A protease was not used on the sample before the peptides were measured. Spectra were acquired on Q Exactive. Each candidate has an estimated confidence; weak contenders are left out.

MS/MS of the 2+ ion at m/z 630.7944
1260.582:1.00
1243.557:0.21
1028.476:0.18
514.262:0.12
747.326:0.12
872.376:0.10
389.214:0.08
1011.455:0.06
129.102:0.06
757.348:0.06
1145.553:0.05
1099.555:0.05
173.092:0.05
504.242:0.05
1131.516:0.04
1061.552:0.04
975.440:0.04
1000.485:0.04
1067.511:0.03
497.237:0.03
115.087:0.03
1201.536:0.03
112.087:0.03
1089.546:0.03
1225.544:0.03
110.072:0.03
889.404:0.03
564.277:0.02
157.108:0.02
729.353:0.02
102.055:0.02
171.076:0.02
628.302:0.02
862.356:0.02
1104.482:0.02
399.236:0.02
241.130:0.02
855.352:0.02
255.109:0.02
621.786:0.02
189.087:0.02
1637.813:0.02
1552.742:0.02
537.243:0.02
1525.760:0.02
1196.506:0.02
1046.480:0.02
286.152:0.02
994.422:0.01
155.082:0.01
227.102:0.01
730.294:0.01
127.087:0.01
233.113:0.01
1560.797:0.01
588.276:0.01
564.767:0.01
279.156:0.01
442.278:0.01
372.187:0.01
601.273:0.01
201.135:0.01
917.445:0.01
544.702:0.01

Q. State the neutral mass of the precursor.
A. 1259.574 Da, obtained as 2 × (m/z − 1.00728).

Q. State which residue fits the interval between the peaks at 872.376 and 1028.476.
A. That is a gap of 156.100, so it matches arginine (R) (residue mass 156.101).

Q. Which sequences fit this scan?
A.
* RELDNEDRVD (prob. 99%)

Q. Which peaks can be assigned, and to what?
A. Imm-E (102.055); Imm-R-NH3 (112.087); y2 (233.113); b2 (286.152); y3-NH3 (372.187); y3 (389.214); b3 (399.236); b4-NH3 (497.237); y4 (504.242); b4 (514.262); b9++ (564.277); precursor-H2O++ (621.786); b5 (628.302); a6 (729.353); y6-NH3 (730.294); y6 (747.326); b6 (757.348); b7-NH3 (855.352); y7 (862.356); b7 (872.376); y8 (975.440); a8 (1000.485); b8-NH3 (1011.455); b8 (1028.476); y9 (1104.482); precursor (1260.582)

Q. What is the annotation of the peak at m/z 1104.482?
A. The peak at m/z 1104.482 is assigned to y9, which represents the last 9 residues (ELDNEDRVD), charge 1+.

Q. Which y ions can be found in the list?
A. y2, y3, y4, y6, y7, y8 and y9.